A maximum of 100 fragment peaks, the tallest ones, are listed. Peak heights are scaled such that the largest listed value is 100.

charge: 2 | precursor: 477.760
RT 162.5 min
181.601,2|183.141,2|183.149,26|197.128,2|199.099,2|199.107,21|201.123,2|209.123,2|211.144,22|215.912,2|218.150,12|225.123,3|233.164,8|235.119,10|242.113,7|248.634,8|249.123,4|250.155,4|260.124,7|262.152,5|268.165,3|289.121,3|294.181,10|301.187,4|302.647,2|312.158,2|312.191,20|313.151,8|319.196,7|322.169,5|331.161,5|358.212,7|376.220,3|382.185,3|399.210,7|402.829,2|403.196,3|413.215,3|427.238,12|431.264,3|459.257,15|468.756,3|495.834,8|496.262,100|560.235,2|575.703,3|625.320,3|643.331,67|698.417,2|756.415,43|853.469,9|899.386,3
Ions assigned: y2 = 262.152; y3 = 399.210; y4 = 496.262; y4²⁺ = 248.634; y5 = 643.331; y5²⁺ = 322.169; y6 = 756.415; y7 = 853.469; y7²⁺ = 427.238; b2 = 199.107; b3 = 312.191; b4 = 459.257; y3-NH3 = 382.185; y5-H2O = 625.320; b3-H2O = 294.181; a4 = 431.264; precursor-H2O²⁺ = 468.756; internal PL-CO = 183.149; internal PL = 211.144; internal PH = 235.119; internal PLF = 358.212
Candidate sequences:
  TPLFPHSR (confidence 99%)
Molecular formula: C44H67N13O11
Matched intensity: 76%
Protein: Transcription termination factor Rho (rho, Q8KFQ8)
Measured neutral mass: 953.505 Da

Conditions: Sample source (organism): Chlorobaculum tepidum TLS. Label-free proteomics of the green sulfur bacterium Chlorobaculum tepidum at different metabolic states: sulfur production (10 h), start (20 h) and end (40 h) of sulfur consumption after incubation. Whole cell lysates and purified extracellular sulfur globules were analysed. Conditions of this sample: material: whole cell lysate; time: 20 hours post incubation. Proteolytic enzyme: trypsin. Fragmentation technique: HCD.